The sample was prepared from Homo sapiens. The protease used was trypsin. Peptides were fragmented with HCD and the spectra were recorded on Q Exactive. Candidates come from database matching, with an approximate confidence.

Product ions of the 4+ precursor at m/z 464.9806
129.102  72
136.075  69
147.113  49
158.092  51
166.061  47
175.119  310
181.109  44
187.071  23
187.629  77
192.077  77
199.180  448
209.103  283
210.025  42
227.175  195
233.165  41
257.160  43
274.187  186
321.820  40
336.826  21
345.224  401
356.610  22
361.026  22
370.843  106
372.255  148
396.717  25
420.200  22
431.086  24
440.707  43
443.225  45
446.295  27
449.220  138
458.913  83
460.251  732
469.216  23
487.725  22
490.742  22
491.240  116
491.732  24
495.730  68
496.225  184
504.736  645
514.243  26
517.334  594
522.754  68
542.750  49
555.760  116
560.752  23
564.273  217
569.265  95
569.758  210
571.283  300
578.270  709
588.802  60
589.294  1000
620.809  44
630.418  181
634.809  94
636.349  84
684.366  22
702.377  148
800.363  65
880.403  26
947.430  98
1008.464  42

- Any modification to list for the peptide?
  No reportable modification.

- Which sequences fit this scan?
  1. AHKDHQYQFLEDAVR	99%

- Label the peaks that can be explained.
  136.075  Y immonium
158.092  y1-NH3
175.119  y1
181.109  a2
187.071  internal-DA
209.103  b2
257.160  y2-NH3
274.187  y2
336.826  b8^3+
345.224  y3
440.707  b7^2+
443.225  y4-NH3
460.251  y4
495.730  b8-H2O^2+
496.225  b8-NH3^2+
504.736  b8^2+
569.265  b9-H2O^2+
569.758  b9-NH3^2+
578.270  b9^2+
634.809  b10^2+
684.366  y6-H2O
702.377  y6
880.403  b7
1008.464  b8

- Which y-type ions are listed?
  y1, y2, y3, y4 and y6.

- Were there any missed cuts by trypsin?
  Count: 1. Location: after K3.

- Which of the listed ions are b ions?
  b2, b7, b8, b9 and b10.